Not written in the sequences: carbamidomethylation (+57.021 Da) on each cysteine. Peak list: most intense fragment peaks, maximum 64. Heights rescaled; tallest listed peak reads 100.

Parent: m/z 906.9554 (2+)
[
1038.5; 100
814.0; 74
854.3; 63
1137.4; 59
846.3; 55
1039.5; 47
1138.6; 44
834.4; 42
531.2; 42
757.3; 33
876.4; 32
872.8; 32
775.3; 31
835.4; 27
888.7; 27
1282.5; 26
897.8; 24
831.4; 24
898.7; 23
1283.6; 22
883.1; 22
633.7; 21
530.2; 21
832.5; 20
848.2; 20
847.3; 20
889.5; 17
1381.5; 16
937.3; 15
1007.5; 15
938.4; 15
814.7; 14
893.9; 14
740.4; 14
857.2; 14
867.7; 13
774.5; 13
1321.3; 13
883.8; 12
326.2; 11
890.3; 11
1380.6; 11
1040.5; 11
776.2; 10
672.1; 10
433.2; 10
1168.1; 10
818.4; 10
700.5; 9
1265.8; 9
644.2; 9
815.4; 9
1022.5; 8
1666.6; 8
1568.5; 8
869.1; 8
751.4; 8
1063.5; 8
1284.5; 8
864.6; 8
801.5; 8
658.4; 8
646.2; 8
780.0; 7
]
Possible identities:
- ADFVDKVTYQDGVEVK (confidence 0.99)
Modified residues: none; Monoisotopic mass: 1811.8941 Da; Matched intensity: 48%; Bonds covered: 10 of 15; Stretches of unproven order: A1-D2, D5-K6, G12-V15
Fragment ions:
| m/z | ion |
|---|---|
| 531.2 | y5 |
| 646.2 | y6 |
| 774.5 | y7 |
| 937.3 | y8 |
| 1038.5 | y9 |
| 1137.4 | y10 |
| 1380.6 | y12 |
| 740.4 | y13^2+ |
| 814.0 | y14^2+ |
| 433.2 | b4 |
| 775.3 | b7 |
| 876.4 | b8 |
| 1282.5 | b11 |
| 1666.6 | b15 |
| 834.4 | b15^2+ |
| 530.2 | b5-H2O |
| 658.4 | b6-H2O |
| 757.3 | b7-H2O |
| 1022.5 | b9-NH3 |
| 897.8 | precursor-H2O^2+ |
| 776.2 | b7 isotope |
| 1138.6 | y10 isotope |
| 1283.6 | b11 isotope |

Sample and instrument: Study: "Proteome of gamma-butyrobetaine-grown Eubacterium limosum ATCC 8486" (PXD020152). Species: Eubacterium limosum. The sample: strain: ATCC 8486; genome: CP019962.1; material: cells; treatment: gamma-butyrobetaine as growth substrate; dose: 50 mM; medium: defined anaerobic low salt medium. The enzyme used for digestion was trypsin. Acquired on Orbitrap Fusion. MS2 resolution: low (0.5 m/z tolerance).